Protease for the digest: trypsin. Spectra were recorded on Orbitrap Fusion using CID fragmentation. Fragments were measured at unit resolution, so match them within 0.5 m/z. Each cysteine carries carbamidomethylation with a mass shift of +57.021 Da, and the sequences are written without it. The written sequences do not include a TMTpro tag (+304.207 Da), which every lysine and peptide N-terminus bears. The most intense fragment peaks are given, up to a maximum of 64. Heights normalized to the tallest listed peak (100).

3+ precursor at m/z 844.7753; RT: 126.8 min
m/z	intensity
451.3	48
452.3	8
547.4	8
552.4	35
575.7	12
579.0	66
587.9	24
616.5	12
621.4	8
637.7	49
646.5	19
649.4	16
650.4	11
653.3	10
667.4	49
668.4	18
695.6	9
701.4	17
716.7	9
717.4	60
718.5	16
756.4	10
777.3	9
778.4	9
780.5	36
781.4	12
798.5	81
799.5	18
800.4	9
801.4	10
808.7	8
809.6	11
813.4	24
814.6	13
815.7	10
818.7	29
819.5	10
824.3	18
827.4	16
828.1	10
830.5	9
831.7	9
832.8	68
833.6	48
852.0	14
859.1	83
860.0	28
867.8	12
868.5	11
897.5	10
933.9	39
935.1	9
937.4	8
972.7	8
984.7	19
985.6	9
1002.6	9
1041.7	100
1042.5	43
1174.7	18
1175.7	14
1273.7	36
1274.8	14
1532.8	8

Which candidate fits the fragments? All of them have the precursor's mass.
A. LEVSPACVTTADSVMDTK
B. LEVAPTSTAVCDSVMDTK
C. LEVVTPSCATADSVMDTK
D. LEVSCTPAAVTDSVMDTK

Option B. Match counts for b and y ions: 10 for A, 15 for B, 8 for C and 9 for D.

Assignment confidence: 99%
Ion assignments: b(17)^2+ at 1041.7, b(14)-18^2+ at 859.1, y(4) at 798.5, b(9)-18^2+ at 579.0, b(11)^2+ or b(4) at 717.4, y(3) at 667.4, b(10)^2+ at 637.7, y(1) at 451.3, b(15)^2+ at 933.9, y(4)-18 at 780.5, b(10) at 1273.7, y(2) at 552.4, b(13)^2+ at 818.7, b(9)^2+ at 587.9, b(3) at 646.5, y(6) or y(16)-18^2+ at 984.7, b(9) at 1174.7, y(3) isotope at 668.4, y(4) isotope at 799.5, y(3)-18 at 649.4, b(10) isotope at 1274.8, b(9) isotope at 1175.7, y(4)-18 isotope at 781.4, y(12)^2+ or b(13)-18^2+ at 809.6, y(5) at 897.5, b(7) at 1002.6, y(1) isotope at 452.3, b(2) at 547.4, y(8)-18^2+ at 621.4